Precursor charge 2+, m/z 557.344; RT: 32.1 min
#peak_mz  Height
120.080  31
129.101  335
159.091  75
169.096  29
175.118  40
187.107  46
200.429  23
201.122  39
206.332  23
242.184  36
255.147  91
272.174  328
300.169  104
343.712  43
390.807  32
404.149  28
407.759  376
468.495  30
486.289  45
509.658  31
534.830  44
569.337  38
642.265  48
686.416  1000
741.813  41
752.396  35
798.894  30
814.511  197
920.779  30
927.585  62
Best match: WLKPILSTR - 90%
Mods: none
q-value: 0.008
Protein match: Short-chain dehydrogenase/reductase SDR (MSMEI_4090, I7FPA9)
Organism: Mycolicibacterium smegmatis
Observed mass: 1112.673 Da
Residues whose order the peaks leave open: P4-T8
Ions assigned: 159.091 (imm W), 175.118 (y1), 201.122 (internal LS), 242.184 (internal LK), 272.174 (a2), 300.169 (b2), 343.712 (y6 2+), 407.759 (y7 2+), 686.416 (y6), 814.511 (y7), 927.585 (y8)

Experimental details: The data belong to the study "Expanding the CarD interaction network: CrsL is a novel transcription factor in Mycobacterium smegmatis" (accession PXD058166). The sample derives from Mycolicibacterium smegmatis. Sample details: material: cells; genotype: CarD-FLAG; treatment: anhydrotetracycline induction; dose: 1 ng/mL anhydrotetracycline; time: stationary phase (24 h); medium: Middlebrook 7H9 with 0.2% glycerol and 0.05% Tween 80; extract: anti-FLAG immunoprecipitation eluate. enzyme=trypsin. Fragment spectra were generated by HCD and measured on Orbitrap Fusion Lumos.